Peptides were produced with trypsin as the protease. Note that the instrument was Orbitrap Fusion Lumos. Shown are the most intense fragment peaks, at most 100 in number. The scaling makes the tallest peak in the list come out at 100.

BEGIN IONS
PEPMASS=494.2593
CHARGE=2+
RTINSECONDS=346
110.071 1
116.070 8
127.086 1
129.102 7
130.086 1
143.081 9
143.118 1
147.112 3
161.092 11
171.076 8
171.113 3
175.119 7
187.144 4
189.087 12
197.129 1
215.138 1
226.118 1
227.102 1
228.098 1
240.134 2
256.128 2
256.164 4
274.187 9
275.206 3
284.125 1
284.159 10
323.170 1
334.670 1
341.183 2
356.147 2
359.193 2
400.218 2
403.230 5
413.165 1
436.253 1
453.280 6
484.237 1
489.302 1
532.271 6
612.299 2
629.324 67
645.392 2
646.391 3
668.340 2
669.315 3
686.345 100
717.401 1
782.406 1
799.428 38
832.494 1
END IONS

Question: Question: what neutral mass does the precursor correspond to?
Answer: Taking the proton mass 1.00728 off the m/z and then multiplying by 2 gives 986.504 Da.

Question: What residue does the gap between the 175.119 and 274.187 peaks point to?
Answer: The two peaks differ by 99.068; this matches valine (V), residue mass 99.068.

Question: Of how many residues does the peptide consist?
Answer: Its length is 9 residues.

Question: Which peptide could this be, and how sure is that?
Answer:
* STLGPEEVR (99%)

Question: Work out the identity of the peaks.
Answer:
- 175.12: y(1) +R
- 274.19: y(2) +V
- 403.23: y(3) +E
- 532.27: y(4) +E
- 629.32: y(5) +P
- 686.35: y(6) +G
- 799.43: y(7) +L
- 400.22: y(7)²⁺
- 189.09: b(2) +ST
- 359.19: b(4) +LG
- 612.30: y(5)-NH3
- 668.34: y(6)-H2O
- 669.32: y(6)-NH3
- 334.67: y(6)-H2O²⁺
- 782.41: y(7)-NH3
- 171.08: b(2)-H2O
- 284.16: b(3)-H2O
- 341.18: b(4)-H2O
- 161.09: a(2)
- 143.12: int. LG-CO
- 171.11: int. LG
- 187.14: int. TL-CO
- 197.13: int. TL-H2O
- 215.14: int. TL
- 227.10: int. PE
- 284.13: int. GPE
- 356.15: int. PEE
- 413.17: int. GPEE

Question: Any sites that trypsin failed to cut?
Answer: Count: 0.

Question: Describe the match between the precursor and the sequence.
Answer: We calculate m/z 494.2589, so the error is +0.8 ppm.

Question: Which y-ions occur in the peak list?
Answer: y1, y2, y3, y4, y5, y6 and y7.